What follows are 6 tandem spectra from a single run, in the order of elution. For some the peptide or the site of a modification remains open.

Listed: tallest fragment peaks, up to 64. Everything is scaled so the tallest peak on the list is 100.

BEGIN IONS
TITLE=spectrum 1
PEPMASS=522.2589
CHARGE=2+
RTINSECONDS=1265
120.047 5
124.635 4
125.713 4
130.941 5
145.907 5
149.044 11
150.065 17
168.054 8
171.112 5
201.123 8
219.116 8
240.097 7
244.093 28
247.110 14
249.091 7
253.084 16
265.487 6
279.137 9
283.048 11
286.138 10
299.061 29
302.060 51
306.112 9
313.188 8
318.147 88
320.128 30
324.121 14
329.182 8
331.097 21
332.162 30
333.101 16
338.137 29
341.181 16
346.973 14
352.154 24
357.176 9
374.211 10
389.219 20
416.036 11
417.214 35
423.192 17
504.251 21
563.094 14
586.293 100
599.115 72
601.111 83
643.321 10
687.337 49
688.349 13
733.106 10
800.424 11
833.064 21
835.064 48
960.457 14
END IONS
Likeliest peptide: AGDITPDQAR
Conf.: 0.70
Measured neutral mass: 1042.503 Da
Fragment assignments:
mz,ion
586.293,y5+
687.337,y6+
244.093,b3+
800.424,y7+
374.211,y3+
357.176,b4+
329.182,a4+

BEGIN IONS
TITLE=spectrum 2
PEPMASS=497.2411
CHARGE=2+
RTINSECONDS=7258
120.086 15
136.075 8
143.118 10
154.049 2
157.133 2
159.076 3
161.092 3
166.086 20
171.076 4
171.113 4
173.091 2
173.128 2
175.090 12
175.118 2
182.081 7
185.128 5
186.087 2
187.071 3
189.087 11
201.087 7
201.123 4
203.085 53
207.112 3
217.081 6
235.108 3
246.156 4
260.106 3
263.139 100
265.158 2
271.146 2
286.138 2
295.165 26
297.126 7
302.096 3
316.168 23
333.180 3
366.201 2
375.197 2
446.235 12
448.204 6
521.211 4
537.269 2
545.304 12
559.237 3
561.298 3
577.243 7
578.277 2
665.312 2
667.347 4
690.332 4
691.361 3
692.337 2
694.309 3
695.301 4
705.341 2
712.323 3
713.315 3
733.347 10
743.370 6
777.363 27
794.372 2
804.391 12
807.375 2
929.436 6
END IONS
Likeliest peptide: TSAGDEVSAR picked at isotope +1
Conf.: 0.55
Measured neutral mass: 992.468 Da (M+1 peak)
Fragment assignments:
mz,ion
804.391,y8+
189.087,b2+
733.347,y7+
171.076,b2-H2O+
246.156,y2+
161.092,a2+
561.298,y5+
175.118,y1+

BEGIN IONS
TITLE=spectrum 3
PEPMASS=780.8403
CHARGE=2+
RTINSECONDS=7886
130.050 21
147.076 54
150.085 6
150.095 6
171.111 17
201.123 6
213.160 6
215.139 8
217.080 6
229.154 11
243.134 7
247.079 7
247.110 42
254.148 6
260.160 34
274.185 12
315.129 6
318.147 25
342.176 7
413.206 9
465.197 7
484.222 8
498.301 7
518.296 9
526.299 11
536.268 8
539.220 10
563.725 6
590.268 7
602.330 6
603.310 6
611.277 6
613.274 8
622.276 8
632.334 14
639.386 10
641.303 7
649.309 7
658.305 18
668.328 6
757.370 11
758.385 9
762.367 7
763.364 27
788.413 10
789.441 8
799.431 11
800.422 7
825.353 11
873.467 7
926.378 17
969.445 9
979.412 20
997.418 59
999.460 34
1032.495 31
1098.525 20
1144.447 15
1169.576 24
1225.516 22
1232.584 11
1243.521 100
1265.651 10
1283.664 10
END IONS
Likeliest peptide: VAM[Oxidation]PETESSGHTAPM
Conf.: 0.55
Measured neutral mass: 1559.666 Da
Fragment assignments:
mz,ion
1243.521,b12+
247.110,y2+
318.147,b3+
1225.516,b12-H2O+
171.111,b2+
613.274,y6+
254.148,b3-CH4SO+

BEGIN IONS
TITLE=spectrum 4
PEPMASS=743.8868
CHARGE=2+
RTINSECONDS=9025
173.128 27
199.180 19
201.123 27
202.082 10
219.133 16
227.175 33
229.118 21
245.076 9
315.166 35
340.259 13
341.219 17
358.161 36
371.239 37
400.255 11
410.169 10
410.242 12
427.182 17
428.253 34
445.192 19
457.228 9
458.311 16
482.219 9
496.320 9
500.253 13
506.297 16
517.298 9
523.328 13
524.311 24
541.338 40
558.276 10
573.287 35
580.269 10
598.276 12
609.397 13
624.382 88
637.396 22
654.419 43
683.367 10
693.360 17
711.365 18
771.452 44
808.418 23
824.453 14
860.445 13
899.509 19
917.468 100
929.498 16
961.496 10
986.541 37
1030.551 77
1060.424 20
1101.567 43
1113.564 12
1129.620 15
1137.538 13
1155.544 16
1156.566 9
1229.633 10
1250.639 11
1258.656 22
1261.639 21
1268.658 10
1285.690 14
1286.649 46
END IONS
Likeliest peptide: SLGGADSQFPGVPVR
Conf.: 0.99
Bond coverage: 9 of 14 | Measured neutral mass: 1485.759 Da | Stretches of unproven order: S1-L2, P10-V12, P13-R15
Fragment assignments:
mz,ion
624.382,y6+
1286.649,y13+
771.452,y7+
1101.567,y10+
371.239,y3+
986.541,y9+
315.166,b4+
201.123,b2+
173.128,a2+
899.509,y8+
1229.633,y12+

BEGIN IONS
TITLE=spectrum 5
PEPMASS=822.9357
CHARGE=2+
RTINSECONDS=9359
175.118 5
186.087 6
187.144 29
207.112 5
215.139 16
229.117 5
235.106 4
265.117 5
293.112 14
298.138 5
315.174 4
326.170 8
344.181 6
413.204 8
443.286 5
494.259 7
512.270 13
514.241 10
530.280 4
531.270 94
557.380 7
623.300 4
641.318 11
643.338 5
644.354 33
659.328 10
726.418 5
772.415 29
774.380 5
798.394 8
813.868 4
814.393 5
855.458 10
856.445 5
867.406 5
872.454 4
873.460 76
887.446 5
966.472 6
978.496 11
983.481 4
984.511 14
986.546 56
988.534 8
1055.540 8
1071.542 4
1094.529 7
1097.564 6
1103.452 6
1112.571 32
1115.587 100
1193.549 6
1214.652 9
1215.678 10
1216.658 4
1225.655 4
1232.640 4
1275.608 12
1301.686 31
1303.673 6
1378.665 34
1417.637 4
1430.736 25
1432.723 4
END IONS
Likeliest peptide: TIESVELTQIPQMR
Conf.: 0.99
Bond coverage: 10 of 13 | Measured neutral mass: 1643.857 Da | Stretches of unproven order: T1-I2, P11-M13
Fragment assignments:
mz,ion
1115.587,y9+
531.270,y4+
873.460,b8+
986.546,y8+
644.354,y5+
1301.686,y11+
772.415,b7+
187.144,a2+
1430.736,y12+
215.139,b2+
512.270,b5-H2O+
641.318,b6-H2O+
514.241,y4-NH3+
659.328,b6+
1214.652,y10+
413.204,b4-H2O+
326.170,b3-H2O+
1097.564,b10-NH3+
344.181,b3+
229.117,int VE
175.118,y1+
856.445,y7-NH3+
530.280,b5+

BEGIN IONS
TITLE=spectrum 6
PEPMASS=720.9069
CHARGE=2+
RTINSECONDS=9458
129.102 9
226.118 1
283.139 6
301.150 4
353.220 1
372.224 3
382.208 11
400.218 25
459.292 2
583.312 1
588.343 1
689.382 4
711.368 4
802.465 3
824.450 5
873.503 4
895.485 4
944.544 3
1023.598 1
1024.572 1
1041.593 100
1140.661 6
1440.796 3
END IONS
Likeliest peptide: GDKVPAAITEQLAK
Conf.: 0.99
Bond coverage: 7 of 13 | Measured neutral mass: 1439.799 Da | Stretches of unproven order: G1-K3, T9-E10, Q11-K14
Fragment assignments:
mz,ion
1041.593,y10+
400.218,b4+
382.208,b4-H2O+
129.102,y1-H2O+
283.139,b3-H2O+
1140.661,y11+
301.150,b3+
689.382,y6+
873.503,y8+
944.544,y9+
802.465,y7+
372.224,a4+
1440.796,parent+
459.292,y4+
353.220,int PAAI
1024.572,y10-NH3+
583.312,int PAAITE

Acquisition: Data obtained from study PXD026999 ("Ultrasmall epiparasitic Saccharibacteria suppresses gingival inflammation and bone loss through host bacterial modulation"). The analysed material came from Schaalia odontolytica. Recorded for this sample: material: cell wall; medium: brain heart infusion (BHI) broth; time: 24 h growth; extract: mutanolysin-released cell wall proteins. Enzyme used for proteolysis: trypsin. The instrument was Orbitrap Fusion.